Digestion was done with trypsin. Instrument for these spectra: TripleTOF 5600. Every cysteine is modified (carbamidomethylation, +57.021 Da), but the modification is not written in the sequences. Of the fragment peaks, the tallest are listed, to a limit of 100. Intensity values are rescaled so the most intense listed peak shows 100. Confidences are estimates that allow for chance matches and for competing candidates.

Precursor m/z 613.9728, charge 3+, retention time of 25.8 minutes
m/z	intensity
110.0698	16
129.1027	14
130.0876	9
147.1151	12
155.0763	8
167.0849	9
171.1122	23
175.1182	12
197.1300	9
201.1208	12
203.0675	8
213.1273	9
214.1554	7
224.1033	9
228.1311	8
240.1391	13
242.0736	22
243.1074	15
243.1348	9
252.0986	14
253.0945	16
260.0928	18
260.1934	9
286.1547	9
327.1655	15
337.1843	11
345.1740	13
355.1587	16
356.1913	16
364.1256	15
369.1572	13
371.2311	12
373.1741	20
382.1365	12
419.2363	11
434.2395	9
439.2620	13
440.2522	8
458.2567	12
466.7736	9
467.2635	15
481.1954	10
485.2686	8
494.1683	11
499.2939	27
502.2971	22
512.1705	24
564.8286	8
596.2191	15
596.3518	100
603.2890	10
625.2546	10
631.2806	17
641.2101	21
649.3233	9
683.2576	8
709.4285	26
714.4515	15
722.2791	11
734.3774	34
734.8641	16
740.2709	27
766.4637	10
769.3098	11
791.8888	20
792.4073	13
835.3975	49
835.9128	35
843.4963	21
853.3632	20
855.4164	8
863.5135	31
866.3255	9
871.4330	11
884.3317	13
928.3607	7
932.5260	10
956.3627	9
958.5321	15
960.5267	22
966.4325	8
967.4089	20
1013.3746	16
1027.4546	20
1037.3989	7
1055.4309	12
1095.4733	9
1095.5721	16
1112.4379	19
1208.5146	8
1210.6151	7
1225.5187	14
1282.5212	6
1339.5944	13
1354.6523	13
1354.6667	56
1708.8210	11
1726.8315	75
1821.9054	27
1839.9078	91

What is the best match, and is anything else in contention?
LGSDIGSDHDEVINQIK
Assignment confidence: confident
Alternative assignments: none found

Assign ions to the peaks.
H immonium	110.0698
y1-H2O	129.1027
y1-NH3	130.0876
y1	147.1151
b2	171.1122
y4-NH3++	243.1348
y2	260.1934
b4-H2O	355.1587
internal INQ	356.1913
internal HDE-H2O	364.1256
y3-NH3	371.2311
b4	373.1741
internal HDE	382.1365
y4-NH3	485.2686
y4	502.2971
y11++	649.3233
y6	714.4515
y13++	734.3774
y14++	791.8888
y15++	835.3975
y7	843.4963
y16-NH3++	855.4164
y8	958.5321
y9	1095.5721
y10	1210.6151
b12	1225.5187
y12	1354.6667
y16-H2O	1708.8210
y16	1726.8315
precursor	1839.9078

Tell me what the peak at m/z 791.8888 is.
The ion y14++ gives the peak at m/z 791.8888; it corresponds to the last 14 residues (DIGSDHDEVINQIK), charge 2+.